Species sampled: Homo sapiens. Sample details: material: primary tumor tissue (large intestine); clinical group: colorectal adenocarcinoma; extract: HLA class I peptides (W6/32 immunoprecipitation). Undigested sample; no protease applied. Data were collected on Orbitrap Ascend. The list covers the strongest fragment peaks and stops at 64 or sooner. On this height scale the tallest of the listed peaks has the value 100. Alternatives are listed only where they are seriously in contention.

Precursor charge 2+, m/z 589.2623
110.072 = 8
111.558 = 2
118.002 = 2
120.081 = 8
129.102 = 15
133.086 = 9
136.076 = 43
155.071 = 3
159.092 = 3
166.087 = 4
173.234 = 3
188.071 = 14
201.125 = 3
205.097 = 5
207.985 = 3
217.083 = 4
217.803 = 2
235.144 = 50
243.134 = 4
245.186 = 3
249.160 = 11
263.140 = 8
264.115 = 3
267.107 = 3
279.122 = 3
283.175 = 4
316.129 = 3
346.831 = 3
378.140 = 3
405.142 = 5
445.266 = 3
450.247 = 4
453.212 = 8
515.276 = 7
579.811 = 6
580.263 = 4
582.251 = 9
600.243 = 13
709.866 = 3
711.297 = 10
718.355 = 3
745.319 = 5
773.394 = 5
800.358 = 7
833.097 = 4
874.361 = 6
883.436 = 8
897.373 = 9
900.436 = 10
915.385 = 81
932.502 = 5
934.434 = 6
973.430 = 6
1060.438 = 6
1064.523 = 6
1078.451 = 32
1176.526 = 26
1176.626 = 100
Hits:
  VYDTVHEEW	very strong
Theoretical neutral mass: 1176.5088 Da
Error: +1.1 ppm
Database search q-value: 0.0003
From protein: Kelch-like protein 25 (KLHL25, Q9H0H3)
Residues the ladder does not order: T4-V5, H6-E8
Annotation: Imm-H at 110.072 | Imm-Y at 136.076 | Imm-W at 159.092 | internal-TV at 201.125 | y1 at 205.097 | internal-DT at 217.083 | a2 at 235.144 | b2 at 263.140 | y2-H2O at 316.129 | internal-DTVH at 453.212 | precursor-H2O 2+ at 580.263 | y4 at 600.243 | y6 at 800.358 | y7-H2O at 897.373 | y7 at 915.385 | b8 at 973.430 | y8-H2O at 1060.438 | y8 at 1078.451